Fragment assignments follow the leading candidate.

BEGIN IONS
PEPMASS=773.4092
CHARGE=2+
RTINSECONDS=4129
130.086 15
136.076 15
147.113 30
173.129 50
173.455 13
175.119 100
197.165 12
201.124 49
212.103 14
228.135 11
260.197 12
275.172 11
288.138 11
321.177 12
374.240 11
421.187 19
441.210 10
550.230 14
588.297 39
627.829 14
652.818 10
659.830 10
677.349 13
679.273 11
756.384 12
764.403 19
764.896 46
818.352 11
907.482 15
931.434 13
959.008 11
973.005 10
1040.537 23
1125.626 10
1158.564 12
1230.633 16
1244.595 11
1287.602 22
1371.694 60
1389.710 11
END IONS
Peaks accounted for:
- y1, 175.119
- y3, 421.187
- y4, 550.230
- y5, 679.273
- y9²⁺, 588.297
- y10²⁺, 652.818
- b9, 1125.626
- b11, 1371.694
- y6-NH3, 818.352
- y7-NH3, 931.434
- y9-NH3, 1158.564
- y10-NH3, 1287.602
- b11-H2O²⁺, 677.349
- prec-H2O²⁺, 764.403
- prec-NH3²⁺, 764.896
- int. NI, 228.135
Proposed peptide: KIENIIREEMDR
Chance of being right: 99%
Close rivals: n/a
Calculated monoisotopic mass: 1544.7981 Da
Intensity explained: 51%
Cleavages seen: 6 of 11
Source protein: Proline--tRNA ligase (proS, D5RFE3)
Precursor neutral mass: 1544.804 Da
Order not shown by the fragments: K1-I2, N4-R7, M10-D11

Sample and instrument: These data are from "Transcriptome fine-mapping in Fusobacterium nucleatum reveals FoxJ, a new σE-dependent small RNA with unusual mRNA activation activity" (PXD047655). Species: Fusobacterium nucleatum subsp. nucleatum ATCC 23726. The sample: strain: ATCC 23726; material: cells; genome: NZ_CP028109.1. Proteins were subjected to digestion with trypsin. Instrument used: Orbitrap Fusion. Fragmentation used: HCD.